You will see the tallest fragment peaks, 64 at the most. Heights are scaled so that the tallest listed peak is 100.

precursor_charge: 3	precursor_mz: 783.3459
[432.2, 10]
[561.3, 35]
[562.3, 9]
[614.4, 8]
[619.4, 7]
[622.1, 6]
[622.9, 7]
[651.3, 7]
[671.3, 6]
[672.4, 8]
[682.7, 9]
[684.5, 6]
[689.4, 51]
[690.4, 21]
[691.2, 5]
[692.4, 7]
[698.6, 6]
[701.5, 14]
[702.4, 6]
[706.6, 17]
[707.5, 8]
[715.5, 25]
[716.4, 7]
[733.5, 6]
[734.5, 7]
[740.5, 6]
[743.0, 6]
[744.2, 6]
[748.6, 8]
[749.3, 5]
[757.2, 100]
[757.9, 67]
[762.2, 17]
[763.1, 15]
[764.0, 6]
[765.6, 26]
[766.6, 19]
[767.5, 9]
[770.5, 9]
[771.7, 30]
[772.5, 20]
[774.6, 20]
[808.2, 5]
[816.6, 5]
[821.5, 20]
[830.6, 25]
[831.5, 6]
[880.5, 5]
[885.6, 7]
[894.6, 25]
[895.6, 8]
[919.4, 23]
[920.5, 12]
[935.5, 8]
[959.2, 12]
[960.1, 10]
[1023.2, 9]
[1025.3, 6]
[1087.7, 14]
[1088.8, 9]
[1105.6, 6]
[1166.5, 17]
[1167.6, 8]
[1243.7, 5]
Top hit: IGEVHDGTATM[Oxidation]DWMVQEQER
Confidence: almost certain
Share of listed intensity explained: 33%
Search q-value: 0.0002
Neutral mass: 2347.016 Da
Residues whose order the peaks leave open: I1-D6, G7-T8, M11-D12, M14-V15
Annotation: 689.4 y5; 561.3 y4; 894.6 b16^2; 715.5 b13^2; 830.6 b15^2; 919.4 y7; 1087.7 b19^2; 959.2 b17^2; 920.5 y7 13C; 432.2 y3; 770.5 y12^2; 1023.2 b18^2; 562.3 y4 13C; 672.4 y5-NH3; 651.3 b6; 671.3 y5-H2O; 684.5 y10^2; 1105.6 y8; 880.5 b9; 1243.7 b12

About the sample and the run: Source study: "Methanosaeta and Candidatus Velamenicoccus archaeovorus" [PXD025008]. Sample conditions: run type: fraction series; organism: Methanosaeta and Candidatus Velamenicoccus archaeovorus (enrichment culture); material: cells; medium: methanogenic medium with limonene as carbon source; extract: 10 000 S pellet (10kS cells); fraction: gel slice 04. The digestion used trypsin. Instrument: LTQ Orbitrap Velos (fragmentation by CID). Fragment masses are of low resolution, good to about 0.5 m/z.